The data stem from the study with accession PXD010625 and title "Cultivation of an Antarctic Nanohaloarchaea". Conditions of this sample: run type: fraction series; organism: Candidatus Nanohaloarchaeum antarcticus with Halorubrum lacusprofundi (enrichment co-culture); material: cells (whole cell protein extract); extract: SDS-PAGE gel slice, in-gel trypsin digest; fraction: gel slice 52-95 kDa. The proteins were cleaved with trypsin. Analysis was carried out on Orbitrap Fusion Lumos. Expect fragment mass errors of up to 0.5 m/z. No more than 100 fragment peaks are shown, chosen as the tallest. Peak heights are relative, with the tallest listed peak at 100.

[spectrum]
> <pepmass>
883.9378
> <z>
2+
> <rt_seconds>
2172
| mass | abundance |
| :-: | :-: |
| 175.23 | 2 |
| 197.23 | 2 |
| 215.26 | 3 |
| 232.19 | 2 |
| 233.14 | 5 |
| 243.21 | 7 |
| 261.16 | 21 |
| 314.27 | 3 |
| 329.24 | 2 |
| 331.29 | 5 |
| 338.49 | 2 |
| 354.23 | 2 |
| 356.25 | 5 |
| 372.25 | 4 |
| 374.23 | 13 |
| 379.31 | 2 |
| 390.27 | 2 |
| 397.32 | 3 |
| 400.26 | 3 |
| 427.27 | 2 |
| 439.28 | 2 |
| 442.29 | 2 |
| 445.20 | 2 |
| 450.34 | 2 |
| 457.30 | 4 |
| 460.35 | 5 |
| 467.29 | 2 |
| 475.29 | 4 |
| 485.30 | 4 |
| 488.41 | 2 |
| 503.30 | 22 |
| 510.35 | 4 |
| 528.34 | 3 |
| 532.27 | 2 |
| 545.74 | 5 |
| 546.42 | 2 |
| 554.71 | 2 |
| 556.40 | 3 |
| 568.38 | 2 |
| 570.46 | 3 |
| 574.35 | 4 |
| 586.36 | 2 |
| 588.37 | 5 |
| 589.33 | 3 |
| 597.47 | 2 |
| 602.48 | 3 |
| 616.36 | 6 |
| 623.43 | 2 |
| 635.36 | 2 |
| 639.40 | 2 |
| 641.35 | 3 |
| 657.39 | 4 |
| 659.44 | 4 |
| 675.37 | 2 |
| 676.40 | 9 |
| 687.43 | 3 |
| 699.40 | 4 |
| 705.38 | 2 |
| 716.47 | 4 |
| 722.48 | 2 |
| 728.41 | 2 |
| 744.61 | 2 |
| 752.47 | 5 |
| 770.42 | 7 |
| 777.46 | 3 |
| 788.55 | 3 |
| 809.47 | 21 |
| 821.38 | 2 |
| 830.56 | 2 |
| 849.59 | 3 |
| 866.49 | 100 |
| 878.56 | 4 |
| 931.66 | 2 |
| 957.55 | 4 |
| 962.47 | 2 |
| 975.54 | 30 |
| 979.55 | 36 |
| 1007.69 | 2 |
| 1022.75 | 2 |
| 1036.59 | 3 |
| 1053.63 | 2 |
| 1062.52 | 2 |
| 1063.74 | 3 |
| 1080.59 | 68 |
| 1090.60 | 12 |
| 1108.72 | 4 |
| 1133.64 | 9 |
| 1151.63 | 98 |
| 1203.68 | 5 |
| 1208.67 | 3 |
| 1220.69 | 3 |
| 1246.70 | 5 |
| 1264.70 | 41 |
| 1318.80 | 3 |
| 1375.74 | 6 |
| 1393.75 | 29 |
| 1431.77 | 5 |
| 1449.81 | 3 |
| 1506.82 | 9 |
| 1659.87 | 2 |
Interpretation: MEIEIATIGGYEEVGR (50%); MEIEIATLGGYEEVGR (50%)
The sequence fits with Ile and with Leu.
Identified fragments under the best match: y1 = 175.23, y2-NH3 = 215.26, y2 = 232.19, a2 = 233.14, b2-H2O = 243.21, b2 = 261.16, y3-NH3 = 314.27, y3 = 331.29, b3-H2O = 356.25, b3 = 374.23, y4-H2O = 442.29, y4 = 460.35, a4 = 475.29, b4-H2O = 485.30, b4 = 503.30, a5 = 588.37, y5 = 589.33, b5 = 616.36, a6 = 659.44, b6 = 687.43, y6 = 752.47, b7-H2O = 770.42, b7 = 788.55, y7 = 809.47, y8 = 866.49, y9 = 979.55, y10 = 1080.59, y11-H2O = 1133.64, y11 = 1151.63, y12-H2O = 1246.70, y12 = 1264.70, y13-H2O = 1375.74, y13 = 1393.75, y14 = 1506.82